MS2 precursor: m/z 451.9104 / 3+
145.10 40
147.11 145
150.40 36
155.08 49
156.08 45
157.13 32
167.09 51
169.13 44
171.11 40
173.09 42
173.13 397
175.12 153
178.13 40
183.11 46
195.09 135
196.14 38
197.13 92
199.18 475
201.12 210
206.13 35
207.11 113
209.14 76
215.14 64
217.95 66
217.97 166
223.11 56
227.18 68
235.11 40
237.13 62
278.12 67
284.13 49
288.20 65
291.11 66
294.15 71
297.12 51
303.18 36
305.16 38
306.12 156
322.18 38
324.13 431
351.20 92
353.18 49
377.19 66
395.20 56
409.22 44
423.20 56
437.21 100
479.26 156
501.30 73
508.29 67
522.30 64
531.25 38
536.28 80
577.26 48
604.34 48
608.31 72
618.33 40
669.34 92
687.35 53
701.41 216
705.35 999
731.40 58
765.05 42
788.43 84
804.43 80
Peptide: LLEGHVPEGAGFK (prob. 0.99)
Modifications: none
Calculated mass: 1352.7089 Da
Matched intensity: 45%
Bonds covered: 7 of 12
From protein: Protein AHNAK2 (AHNAK2, Q8IVF2)
Residues: 1231-1243
Order not shown by the fragments: E3-H5, G9-A10, G11-F12
Peaks accounted for: 147.11 (y1); 351.20 (y3); 479.26 (y5); 608.31 (y6); 705.35 (y7); 353.18 (y7^2); 804.43 (y8); 227.18 (b2); 687.35 (y7-18); 199.18 (a2); 284.13 (int(PEG)); 306.12 (int(EGH-18)); 324.13 (int(EGH)); 423.20 (int(EGHV)); 437.21 (int(LEGH))

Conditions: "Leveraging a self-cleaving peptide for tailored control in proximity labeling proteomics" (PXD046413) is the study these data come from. The sample was prepared from Homo sapiens. The sample: material: cells; extract: streptavidin pull-down of biotinylated proteins. Protease for the digest: trypsin. The data come from Q Exactive HF. Note that fragments of known charge are reported as if singly charged.